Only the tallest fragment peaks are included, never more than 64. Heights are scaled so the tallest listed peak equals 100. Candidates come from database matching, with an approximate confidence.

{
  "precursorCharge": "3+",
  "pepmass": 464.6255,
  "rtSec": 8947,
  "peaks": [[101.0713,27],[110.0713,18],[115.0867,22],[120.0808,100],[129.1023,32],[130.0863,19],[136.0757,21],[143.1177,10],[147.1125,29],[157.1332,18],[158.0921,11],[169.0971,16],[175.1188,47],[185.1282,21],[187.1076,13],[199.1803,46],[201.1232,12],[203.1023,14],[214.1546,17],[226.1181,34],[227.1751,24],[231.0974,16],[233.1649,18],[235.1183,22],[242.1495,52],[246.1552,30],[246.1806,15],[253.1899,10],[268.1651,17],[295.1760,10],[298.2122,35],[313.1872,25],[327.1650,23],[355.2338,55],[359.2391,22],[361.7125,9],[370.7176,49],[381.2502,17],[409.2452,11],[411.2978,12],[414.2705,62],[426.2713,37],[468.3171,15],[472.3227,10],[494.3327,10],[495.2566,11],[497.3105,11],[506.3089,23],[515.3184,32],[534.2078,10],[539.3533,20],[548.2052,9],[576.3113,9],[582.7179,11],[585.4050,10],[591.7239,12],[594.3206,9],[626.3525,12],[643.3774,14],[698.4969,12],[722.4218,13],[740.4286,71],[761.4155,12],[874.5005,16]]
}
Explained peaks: y1+ 147.1125, y2+ 246.1806, y4+ 414.2705, y5+ 515.3184, y6+ 643.3774, y7+ 740.4286, y7++ 370.7176, b2+ 227.1751, b3+ 355.2338, b4+ 468.3171, b5+ 539.3533, y1-H2O+ 129.1023, y1-NH3+ 130.0863, y5-H2O+ 497.3105, y6-NH3+ 626.3525, y6-H2O++ 313.1872, y7-H2O+ 722.4218, y7-H2O++ 361.7125, a2+ 199.1803, int(PAV) 268.1651, int(IAI) 298.2122, int(PQT) 327.1650, int(LQIA) 426.2713, int(PQTPA) 495.2566, int(PQTPAV) 594.3206, Imm-Q 101.0713
Candidate sequences:
- ILQIAIPQTPAVK, probability 0.99
Modifications: none | Chemical formula: C65H114N16O17 | Precursor error: -0.1 ppm | Intensity explained: 49% | Backbone bonds with an ion: 10 of 12 | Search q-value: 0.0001

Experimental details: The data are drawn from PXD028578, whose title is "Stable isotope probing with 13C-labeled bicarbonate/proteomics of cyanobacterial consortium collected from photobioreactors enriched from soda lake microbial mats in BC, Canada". Sample conditions: organism: cyanobacterial consortium (Candidatus Phormidium alkaliphilum with heterotrophic bacteria); material: cell pellet; treatment: 13C-bicarbonate (2% 13C); setting: stirred photobioreactor, 16:8 h light:dark. Digestion: trypsin. The spectra come from Q Exactive, and fragmentation was by HCD.